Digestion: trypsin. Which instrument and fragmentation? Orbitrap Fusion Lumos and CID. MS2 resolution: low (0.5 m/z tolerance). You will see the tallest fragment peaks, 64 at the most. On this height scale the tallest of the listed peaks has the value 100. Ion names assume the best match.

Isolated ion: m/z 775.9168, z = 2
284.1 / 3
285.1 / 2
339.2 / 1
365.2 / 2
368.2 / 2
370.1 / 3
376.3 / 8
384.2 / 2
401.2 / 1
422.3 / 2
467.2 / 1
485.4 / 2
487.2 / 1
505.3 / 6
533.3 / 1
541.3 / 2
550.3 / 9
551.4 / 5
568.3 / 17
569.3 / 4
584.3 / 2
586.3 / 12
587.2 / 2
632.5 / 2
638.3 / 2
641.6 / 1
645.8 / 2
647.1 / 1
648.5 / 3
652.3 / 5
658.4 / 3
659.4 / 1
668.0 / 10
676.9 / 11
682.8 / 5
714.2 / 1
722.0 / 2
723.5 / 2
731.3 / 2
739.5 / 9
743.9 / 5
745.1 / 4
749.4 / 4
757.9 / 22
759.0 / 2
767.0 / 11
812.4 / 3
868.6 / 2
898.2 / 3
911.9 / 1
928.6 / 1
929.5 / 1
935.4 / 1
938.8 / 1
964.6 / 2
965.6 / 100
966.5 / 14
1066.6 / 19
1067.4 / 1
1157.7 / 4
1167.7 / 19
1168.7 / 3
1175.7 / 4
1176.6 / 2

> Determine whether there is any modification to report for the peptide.
Yes, the peptide bears a TMT 6/10/11-plex tag on K12.

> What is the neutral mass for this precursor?
A neutral mass of 1549.819 Da follows from (m/z − 1.00728) × 2.

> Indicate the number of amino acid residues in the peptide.
12 residues.

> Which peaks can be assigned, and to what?
376.3	y1+
505.3	y2+
652.3	y3+
739.5	y4+
965.6	y6+
1066.6	y7+
1167.7	y8+
648.5	y9++
676.9	y10++
384.2	b4+
485.4	b5+
586.3	b6+
812.4	b8+
1175.7	b11+
668.0	y10-H2O++
568.3	b6-H2O+
1157.7	b11-H2O+
767.0	precursor-H2O++
587.2	b6+ isotope
966.5	y6+ isotope
1067.4	y7+ isotope
1168.7	y8+ isotope
1176.6	b11+ isotope

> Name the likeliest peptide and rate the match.
VVGQTTPESFEK[+229.1629] (99%)

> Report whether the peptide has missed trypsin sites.
Zero missed sites.

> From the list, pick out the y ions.
y1, y2, y3, y4, y6, y7, y8, y9 and y10.

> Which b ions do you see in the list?
b4, b5, b6, b8 and b11.